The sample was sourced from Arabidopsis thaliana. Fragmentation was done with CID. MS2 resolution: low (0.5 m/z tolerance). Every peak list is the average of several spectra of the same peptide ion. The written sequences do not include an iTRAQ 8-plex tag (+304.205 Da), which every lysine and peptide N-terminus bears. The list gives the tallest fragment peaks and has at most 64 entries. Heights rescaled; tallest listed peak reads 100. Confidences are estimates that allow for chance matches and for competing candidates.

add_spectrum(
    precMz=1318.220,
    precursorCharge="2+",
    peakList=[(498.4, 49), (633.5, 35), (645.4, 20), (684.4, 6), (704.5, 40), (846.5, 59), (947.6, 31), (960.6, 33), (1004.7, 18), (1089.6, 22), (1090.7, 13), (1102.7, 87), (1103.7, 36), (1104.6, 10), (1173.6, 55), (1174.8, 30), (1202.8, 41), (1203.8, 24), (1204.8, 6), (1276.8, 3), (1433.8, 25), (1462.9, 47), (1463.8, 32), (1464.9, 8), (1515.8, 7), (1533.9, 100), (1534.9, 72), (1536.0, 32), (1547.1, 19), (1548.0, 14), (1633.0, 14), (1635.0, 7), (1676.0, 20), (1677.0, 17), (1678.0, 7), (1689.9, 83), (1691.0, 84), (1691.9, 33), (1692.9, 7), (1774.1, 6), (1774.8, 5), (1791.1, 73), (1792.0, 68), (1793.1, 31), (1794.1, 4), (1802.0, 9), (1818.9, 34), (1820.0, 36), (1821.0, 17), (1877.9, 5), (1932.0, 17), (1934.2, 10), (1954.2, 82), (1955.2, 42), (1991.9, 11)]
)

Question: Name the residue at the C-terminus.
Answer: Arginine, i.e. R.

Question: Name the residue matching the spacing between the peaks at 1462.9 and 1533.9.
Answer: Observed 71.0, residue mass 71.0, matched to alanine (A).

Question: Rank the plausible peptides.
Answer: SIQALEGVAMELEDSLFPLLR 0.99

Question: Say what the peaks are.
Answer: y13 (1533.9); b8 (1102.7); y15 iso1 (1691.0); y15 (1689.9); b14 (1791.1); y13 iso1 (1534.9); b14 iso1 (1792.0); b9 (1173.6); y4 (498.4); y12 (1462.9); y10 (1202.8); b4 (704.5); b8 iso1 (1103.7); y16 iso1 (1820.0); b3 (633.5); y16 (1818.9); y8 (960.6); y12 iso1 (1463.8); b9 iso1 (1174.8); b11 (1433.8); y10 iso1 (1203.8); y9 (1089.6); y5 (645.4); b13 (1676.0); b12 (1547.1); b13 iso1 (1677.0); y17 (1932.0); y14 (1633.0); b12 iso1 (1548.0); y9 iso1 (1090.7); y16-NH3 (1802.0); y13-H2O (1515.8); b14-NH3 (1774.1); b15 (1877.9); a10 (1276.8)

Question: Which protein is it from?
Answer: Malate dehydrogenase [NADP], chloroplastic (At5g58330, Q8H1E2), residues 141 to 161.

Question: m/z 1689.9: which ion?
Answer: The annotation at m/z 1689.9 is y15, which stands for the last 15 residues (GVAMELEDSLFPLLR), charge 1+.

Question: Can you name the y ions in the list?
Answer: y4, y5, y8, y9, y10, y12, y13, y14, y15, y16 and y17.

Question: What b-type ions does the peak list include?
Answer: b3, b4, b8, b9, b11, b12, b13, b14 and b15.